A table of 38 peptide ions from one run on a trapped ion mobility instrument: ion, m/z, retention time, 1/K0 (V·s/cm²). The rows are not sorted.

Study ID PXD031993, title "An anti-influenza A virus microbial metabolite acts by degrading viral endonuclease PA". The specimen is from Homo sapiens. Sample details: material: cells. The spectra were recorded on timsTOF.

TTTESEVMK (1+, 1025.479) RT 9.6 min; 1/K0 = 1.170
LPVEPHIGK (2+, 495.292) RT 22.8 min; 1/K0 = 0.844
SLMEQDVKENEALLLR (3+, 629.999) RT 53.1 min; 1/K0 = 0.916
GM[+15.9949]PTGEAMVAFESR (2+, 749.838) RT 42.8 min; 1/K0 = 1.008
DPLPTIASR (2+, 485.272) RT 32.8 min; 1/K0 = 0.816
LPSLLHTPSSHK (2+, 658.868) RT 23.7 min; 1/K0 = 0.966
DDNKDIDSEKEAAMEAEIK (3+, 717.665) RT 28.4 min; 1/K0 = 0.930
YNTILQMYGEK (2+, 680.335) RT 49.3 min; 1/K0 = 0.951
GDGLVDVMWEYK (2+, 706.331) RT 67.4 min; 1/K0 = 0.997
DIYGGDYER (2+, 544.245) RT 21.2 min; 1/K0 = 0.868
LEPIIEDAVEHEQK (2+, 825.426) RT 43.0 min; 1/K0 = 1.104
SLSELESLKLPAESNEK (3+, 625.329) RT 50.4 min; 1/K0 = 0.844
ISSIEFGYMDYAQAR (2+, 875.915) RT 59.7 min; 1/K0 = 1.104
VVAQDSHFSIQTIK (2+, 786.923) RT 33.9 min; 1/K0 = 1.120
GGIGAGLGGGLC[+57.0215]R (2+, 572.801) RT 33.8 min; 1/K0 = 0.899
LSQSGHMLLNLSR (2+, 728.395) RT 36.8 min; 1/K0 = 1.069
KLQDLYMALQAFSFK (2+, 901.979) RT 82.9 min; 1/K0 = 1.142
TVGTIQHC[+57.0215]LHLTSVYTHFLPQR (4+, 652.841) RT 53.1 min; 1/K0 = 0.932
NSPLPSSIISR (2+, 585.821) RT 40.7 min; 1/K0 = 0.912
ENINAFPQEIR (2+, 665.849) RT 39.9 min; 1/K0 = 0.975
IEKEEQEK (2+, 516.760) RT 1.0 min; 1/K0 = 0.849
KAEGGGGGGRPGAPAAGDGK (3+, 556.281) RT 6.5 min; 1/K0 = 0.821
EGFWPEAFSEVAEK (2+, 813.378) RT 72.5 min; 1/K0 = 1.038
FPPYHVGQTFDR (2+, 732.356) RT 35.4 min; 1/K0 = 1.024
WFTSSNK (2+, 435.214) RT 19.4 min; 1/K0 = 0.775
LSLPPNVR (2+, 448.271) RT 34.2 min; 1/K0 = 0.790
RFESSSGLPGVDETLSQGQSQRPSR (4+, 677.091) RT 33.2 min; 1/K0 = 0.935
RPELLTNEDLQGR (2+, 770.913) RT 27.2 min; 1/K0 = 1.052
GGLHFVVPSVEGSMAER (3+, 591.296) RT 54.2 min; 1/K0 = 0.830
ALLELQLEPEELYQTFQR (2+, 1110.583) RT 84.2 min; 1/K0 = 1.261
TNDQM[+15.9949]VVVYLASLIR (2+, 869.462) RT 85.4 min; 1/K0 = 1.089
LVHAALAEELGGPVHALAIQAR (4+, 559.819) RT 56.8 min; 1/K0 = 0.900
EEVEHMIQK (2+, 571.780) RT 12.9 min; 1/K0 = 0.896
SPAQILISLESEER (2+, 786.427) RT 68.9 min; 1/K0 = 1.052
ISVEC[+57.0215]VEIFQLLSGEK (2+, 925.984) RT 84.5 min; 1/K0 = 1.129
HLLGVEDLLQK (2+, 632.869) RT 54.4 min; 1/K0 = 0.967
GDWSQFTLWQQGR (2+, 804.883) RT 66.5 min; 1/K0 = 1.050
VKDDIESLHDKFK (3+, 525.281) RT 20.2 min; 1/K0 = 0.847